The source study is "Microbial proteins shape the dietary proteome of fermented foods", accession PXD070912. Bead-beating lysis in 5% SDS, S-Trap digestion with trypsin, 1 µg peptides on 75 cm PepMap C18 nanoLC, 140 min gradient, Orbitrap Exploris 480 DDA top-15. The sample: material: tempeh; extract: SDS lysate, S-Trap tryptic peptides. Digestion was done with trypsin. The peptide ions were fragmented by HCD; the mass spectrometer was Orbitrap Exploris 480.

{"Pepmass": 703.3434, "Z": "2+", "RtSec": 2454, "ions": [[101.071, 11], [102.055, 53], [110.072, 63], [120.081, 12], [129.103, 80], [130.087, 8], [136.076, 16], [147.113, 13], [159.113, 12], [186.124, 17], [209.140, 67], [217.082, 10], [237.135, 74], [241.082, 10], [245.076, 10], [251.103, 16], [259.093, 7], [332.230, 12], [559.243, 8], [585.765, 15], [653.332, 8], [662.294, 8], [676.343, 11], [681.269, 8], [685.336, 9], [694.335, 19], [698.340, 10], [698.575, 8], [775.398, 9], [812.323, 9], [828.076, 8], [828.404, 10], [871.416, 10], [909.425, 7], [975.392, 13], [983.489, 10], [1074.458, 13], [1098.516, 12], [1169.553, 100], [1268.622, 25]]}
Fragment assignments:
Imm-E: 102.055
Imm-H: 110.072
y1-H2O: 129.103
y1-NH3: 130.087
Imm-Y: 136.076
y1: 147.113
GK internal: 186.124
a2: 209.140
b2: 237.135
EE-H2O internal: 241.082
EE internal: 259.093
y3: 332.230
p-H2O^2: 694.335
b7: 812.323
b8: 975.392
y8: 983.489
b9: 1074.458
y9: 1098.516
y10: 1169.553
y11: 1268.622
Call: HVADMEEYVGKK [0.99]
Error: +1.1 ppm
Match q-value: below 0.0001
Neutral mass: 1404.672 Da